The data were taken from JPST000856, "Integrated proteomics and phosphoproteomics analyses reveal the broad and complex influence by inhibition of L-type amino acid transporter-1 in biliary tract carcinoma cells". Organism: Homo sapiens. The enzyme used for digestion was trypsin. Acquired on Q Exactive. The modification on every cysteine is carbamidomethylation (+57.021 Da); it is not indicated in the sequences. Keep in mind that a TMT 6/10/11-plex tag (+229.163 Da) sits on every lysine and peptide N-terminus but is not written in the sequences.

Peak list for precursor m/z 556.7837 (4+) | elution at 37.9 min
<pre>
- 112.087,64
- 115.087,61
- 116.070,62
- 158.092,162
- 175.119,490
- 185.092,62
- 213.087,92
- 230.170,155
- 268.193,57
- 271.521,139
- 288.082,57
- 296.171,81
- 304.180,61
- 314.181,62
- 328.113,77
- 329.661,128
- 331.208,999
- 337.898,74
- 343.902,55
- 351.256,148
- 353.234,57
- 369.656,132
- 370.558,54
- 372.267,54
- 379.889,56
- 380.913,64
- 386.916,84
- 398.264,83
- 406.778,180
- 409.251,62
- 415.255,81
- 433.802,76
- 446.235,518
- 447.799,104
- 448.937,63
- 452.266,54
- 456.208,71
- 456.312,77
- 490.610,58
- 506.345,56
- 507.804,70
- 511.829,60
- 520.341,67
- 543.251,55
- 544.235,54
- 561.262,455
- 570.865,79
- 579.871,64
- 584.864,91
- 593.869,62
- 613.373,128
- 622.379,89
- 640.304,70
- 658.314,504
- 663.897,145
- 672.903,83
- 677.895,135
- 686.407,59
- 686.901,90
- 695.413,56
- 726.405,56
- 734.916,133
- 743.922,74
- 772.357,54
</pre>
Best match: KRS(+79.97)VQEGENPDDGVR
Reliability: high, 99%
Intensity explained: 65%; Bonds covered: 9 of 14; Source protein: RNA-binding protein 34 (RBM34, P42696); Residues: 12-26; Measured neutral mass: 2223.106 Da
Peak annotations: 112.087 is R-NH3 immonium; 158.092 is y1-NH3; 175.119 is y1; 185.092 is int(PD-CO); 213.087 is int(PD); 230.170 is intact tag; 288.082 is int(DDG); 304.180 is b3^3+; 314.181 is y3-NH3; 328.113 is int(PDD); 329.661 is y6^2+; 331.208 is y3; 372.267 is b2^2+; 379.889 is b5^3+; 406.778 is b3-H3PO4^2+; 446.235 is y4; 456.312 is b4-H3PO4^2+; 520.341 is b5-H3PO4^2+; 543.251 is y5-H2O; 544.235 is y10^2+; 561.262 is y5; 584.864 is b6-H3PO4^2+; 613.373 is b7-H3PO4^2+; 640.304 is y6-H2O; 658.314 is y6; 677.895 is b8-H3PO4^2+; 734.916 is b9-H3PO4^2+; 772.357 is y7